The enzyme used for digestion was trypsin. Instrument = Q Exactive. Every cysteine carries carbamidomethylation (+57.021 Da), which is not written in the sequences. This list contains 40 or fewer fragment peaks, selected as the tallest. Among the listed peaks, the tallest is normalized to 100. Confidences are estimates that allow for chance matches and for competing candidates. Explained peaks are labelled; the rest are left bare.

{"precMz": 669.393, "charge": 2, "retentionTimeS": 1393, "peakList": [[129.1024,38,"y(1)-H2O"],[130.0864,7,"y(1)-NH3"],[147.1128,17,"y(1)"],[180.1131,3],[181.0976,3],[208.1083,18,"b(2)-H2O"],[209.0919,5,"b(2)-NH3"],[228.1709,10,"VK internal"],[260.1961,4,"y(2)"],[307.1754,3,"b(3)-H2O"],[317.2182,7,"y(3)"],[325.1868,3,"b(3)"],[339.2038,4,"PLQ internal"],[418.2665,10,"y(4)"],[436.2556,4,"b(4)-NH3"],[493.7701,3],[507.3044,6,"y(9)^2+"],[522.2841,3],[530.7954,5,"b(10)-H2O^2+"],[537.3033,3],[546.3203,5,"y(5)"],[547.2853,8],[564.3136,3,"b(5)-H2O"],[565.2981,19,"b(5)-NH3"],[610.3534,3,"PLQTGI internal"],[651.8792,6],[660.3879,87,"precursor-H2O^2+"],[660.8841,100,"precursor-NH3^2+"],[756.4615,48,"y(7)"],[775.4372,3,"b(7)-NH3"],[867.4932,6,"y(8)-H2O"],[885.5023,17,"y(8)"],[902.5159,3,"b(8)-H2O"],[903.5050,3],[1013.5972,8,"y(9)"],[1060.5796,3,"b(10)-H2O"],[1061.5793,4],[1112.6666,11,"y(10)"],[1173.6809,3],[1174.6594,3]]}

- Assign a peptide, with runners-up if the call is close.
  QPVKEPLQTGIK (99%)

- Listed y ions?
  y1, y2, y3, y4, y5, y7, y8, y9 and y10.

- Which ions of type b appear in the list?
  b3.

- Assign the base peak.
  The annotation at m/z 660.8841 is precursor-NH3^2+, which stands for the whole peptide after loss of ammonia.